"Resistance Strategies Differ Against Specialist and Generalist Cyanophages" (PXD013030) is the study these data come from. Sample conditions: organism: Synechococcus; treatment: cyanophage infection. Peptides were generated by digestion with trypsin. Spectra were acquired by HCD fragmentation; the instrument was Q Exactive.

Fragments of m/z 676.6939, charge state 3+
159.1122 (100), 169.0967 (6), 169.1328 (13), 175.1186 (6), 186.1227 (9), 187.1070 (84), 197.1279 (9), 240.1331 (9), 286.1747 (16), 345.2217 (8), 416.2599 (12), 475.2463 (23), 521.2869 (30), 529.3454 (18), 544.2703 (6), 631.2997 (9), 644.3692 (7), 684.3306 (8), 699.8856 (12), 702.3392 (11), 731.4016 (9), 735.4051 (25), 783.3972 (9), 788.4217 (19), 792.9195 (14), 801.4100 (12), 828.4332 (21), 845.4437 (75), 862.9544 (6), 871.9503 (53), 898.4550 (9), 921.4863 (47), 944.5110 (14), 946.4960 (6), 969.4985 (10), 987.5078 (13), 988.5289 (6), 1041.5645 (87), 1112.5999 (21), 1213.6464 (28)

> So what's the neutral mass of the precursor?
2027.060 Da, found by subtracting 1.00728 from the m/z and multiplying the difference by 3.

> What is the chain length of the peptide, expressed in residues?
Residue count: 21.

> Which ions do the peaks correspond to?
a(2) 159.1122, b(2)-H2O 169.0967, int. PV-CO 169.1328, y(1) 175.1186, b(2) 187.1070, int. PV 197.1279, b(3) 286.1747, y(3) 345.2217, y(4) 416.2599, y(11)++ 521.2869, y(5) 529.3454, y(6) 644.3692, y(14)++ 699.8856, y(7) 731.4016, y(15)++ 735.4051, y(8) 788.4217, y(16)++ 792.9195, y(17)++ 828.4332, y(9) 845.4437, y(18)-H2O++ 862.9544, y(18)++ 871.9503, b(9)-H2O 898.4550, y(19)++ 921.4863, y(10) 944.5110, b(10)-H2O 969.4985, b(10) 987.5078, y(11) 1041.5645, y(12) 1112.5999, y(13) 1213.6464

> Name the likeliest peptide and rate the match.
SVVSADAK[Carbamidomethyl]TAPVGGSDLAGLR
Match confidence: good, 90%
Other possibilities: n/a

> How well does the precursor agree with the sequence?
Error -2.4 ppm vs. calculated m/z 676.6955.